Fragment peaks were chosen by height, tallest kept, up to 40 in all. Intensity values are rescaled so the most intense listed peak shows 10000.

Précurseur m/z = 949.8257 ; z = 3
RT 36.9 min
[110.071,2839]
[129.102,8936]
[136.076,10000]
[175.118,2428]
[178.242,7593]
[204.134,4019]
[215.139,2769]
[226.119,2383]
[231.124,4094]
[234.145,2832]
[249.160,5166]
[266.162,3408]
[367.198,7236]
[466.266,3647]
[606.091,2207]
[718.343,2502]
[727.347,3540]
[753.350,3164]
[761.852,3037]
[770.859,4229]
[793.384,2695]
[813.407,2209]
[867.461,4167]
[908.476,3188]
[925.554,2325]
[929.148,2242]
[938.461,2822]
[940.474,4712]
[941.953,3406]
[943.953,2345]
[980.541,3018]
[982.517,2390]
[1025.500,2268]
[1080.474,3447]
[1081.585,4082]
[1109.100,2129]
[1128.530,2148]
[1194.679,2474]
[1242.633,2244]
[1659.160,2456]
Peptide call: KHHTYRN[+0.9840]SEPTTSILTITSNVVYGK
Confidence in the match: high
Competing matches: KHHTYR[+0.9840]NSEPTTSILTITSNVVYGK (very low)
The doubt is over which residue is modified.
Modified residues: deamidation on N7
Calculated mass: 2846.4563 Da
Explained intensity: 53%
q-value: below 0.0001
Order not shown by the fragments: K1-H2, H3-N7, E9-T12, T18-V21, G24-K25
Matched peaks for the first candidate:
ion	m/z
immonium H	110.071
y1-18	129.102
immonium Y	136.076
y2	204.134
internal LT	215.139
b2	266.162
y3	367.198
y4	466.266
b12-18^2	718.343
b12^2	727.347
b13-18^2	761.852
b13^2	770.859
y8	867.461
b7	938.461
y9	980.541
b8	1025.500
y10	1081.585
y11	1194.679

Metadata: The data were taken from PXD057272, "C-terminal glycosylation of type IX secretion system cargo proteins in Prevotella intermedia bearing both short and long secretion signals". This sample is of Prevotella intermedia ATCC 25611 = DSM 20706 origin. The sample: strain: ATCC 25611; medium: brain-heart infusion and tryptic soy broth with hemin, vitamin K and cysteine; time: 24 h growth. The sample was digested using trypsin. Spectra were acquired on Orbitrap Fusion Lumos.